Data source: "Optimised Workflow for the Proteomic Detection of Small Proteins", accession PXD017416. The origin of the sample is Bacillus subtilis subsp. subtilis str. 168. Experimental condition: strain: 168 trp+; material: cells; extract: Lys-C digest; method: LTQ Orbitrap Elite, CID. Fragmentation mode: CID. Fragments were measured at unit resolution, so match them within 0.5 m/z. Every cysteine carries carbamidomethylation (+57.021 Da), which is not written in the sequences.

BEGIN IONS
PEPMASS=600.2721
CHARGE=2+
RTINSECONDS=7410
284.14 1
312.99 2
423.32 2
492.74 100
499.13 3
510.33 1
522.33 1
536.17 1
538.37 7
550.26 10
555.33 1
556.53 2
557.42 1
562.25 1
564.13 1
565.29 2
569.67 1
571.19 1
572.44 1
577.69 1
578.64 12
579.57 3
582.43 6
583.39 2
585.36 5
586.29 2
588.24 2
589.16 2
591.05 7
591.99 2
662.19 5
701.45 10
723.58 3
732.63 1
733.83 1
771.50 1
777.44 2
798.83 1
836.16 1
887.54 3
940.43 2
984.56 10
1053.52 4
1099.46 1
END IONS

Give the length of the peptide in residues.
Its length is 9 residues.

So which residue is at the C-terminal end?
Lysine, K.

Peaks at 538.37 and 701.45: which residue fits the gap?
Gap: 163.08 | Match: tyrosine (Y) | Residue mass: 163.06

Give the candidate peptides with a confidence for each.
(+43.01)-GDPWYDYLK - 0.90

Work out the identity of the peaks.
492.74 is y7++, 701.45 is y5, 984.56 is y7, 550.26 is y8++, 538.37 is y4, 662.19 is b5, 1053.52 is b8, 887.54 is y6, 499.13 is b4, 940.43 is b7

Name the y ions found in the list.
y4, y5, y6, y7 and y8.

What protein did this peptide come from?
Probable siderophore-binding lipoprotein YfiY (yfiY, O31567), residues 84 to 92.

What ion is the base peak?
m/z 492.74 is y7++: the last 7 residues (PWYDYLK), charge 2+.

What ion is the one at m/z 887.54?
Identity of m/z 887.54: y6 - the last 6 residues (WYDYLK), charge 1+.